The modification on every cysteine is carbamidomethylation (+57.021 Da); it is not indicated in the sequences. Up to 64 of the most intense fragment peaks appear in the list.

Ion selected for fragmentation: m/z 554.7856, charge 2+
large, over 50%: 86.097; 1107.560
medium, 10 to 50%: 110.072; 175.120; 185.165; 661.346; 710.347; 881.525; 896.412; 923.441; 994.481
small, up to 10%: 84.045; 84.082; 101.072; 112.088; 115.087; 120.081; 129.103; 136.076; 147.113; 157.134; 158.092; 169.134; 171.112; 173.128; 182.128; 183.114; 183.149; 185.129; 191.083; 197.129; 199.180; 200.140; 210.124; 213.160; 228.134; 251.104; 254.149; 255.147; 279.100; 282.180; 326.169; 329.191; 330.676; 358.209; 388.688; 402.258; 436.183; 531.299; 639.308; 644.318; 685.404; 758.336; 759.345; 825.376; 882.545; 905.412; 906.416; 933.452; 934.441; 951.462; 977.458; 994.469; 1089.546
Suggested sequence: VIADASVYDR
Reliability: almost certain, 99%
Also possible: nothing close
Modifications: none | Molecular formula: C48H77N13O17 | Theoretical neutral mass: 1107.5560 Da | Error: +0.5 ppm | Explained intensity: 37% | Bonds covered: 5 of 9 | Taxon: Streptomyces rimosus | Measured neutral mass: 1107.557 Da
Peak assignments: 175.120 -> y1, 639.308 -> y5, 710.347 -> y6, 825.376 -> y7, 896.412 -> y8, 213.160 -> b2, 934.441 -> b9, 158.092 -> y1-17, 436.183 -> y3-17, 185.165 -> a2, 86.097 -> imm L/I, 112.088 -> imm R-17, 136.076 -> imm Y

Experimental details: The material is from Streptomyces rimosus subsp. rimosus. Experimental condition: material: cells. For digestion, trypsin was used. The instrument was Q Exactive HF. The software merged each recognised isotope cluster into one peak at charge 1.